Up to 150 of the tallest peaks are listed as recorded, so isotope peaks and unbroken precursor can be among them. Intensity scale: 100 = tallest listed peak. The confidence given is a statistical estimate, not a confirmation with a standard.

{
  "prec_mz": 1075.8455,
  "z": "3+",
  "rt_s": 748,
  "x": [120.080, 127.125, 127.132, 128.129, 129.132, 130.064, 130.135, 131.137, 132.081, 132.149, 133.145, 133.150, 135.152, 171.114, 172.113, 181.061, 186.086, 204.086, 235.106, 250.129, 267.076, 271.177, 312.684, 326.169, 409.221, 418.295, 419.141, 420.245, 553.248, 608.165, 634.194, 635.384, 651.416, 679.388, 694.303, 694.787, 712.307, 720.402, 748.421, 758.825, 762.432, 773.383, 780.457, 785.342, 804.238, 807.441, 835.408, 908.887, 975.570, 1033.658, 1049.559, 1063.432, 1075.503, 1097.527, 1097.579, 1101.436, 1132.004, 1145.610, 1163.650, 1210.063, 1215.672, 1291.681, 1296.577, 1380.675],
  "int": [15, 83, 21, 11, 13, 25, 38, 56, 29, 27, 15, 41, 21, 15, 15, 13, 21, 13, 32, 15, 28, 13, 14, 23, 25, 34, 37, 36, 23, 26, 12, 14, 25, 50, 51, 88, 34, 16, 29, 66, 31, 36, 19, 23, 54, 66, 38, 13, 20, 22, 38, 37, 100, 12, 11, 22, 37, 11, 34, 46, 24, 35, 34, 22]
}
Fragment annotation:
y6 720.40
y7 807.44
y9 1049.56
y11 1291.68
b4 679.39
b5 780.46
b8 1097.53
y2-NH3 271.18
y10-NH3 1145.61
b5-H2O 762.43
internal TSDD 419.14
F immonium 120.08
reporter ion 127.13
reporter ion 127.13
reporter ion 128.13
reporter ion 129.13
reporter ion 130.14
reporter ion 131.14
reporter ion 132.15
reporter ion 133.15
reporter ion 133.15
reporter ion 135.15
Proposed sequence: (tmtpro)-SSTVTSDDNDNEYTTELELSPFSTIR
How sure: 90%
Next best: n/a
Mods: a TMTpro tag on the N-terminus
Formula: C130[13C]7H214N32[15N]2O55
Precursor mass error: -0.7 ppm
Intensity explained: 34%
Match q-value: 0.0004
Species: Homo sapiens
Precursor neutral mass: 3224.515 Da
Residues the ladder does not order: S1-V4, S6-D8, N9-T15, E16-L17, E18-L19, P21-R26

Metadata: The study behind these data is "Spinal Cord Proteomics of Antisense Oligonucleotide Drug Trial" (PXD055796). Sample: Homo sapiens. Sample conditions: run type: fraction series; material: spinal cord tissue; extract: high-pH reversed-phase peptide fraction; fraction: 49. The protease used was trypsin. For these measurements the instrument was Orbitrap Astral and fragmentation was done by HCD.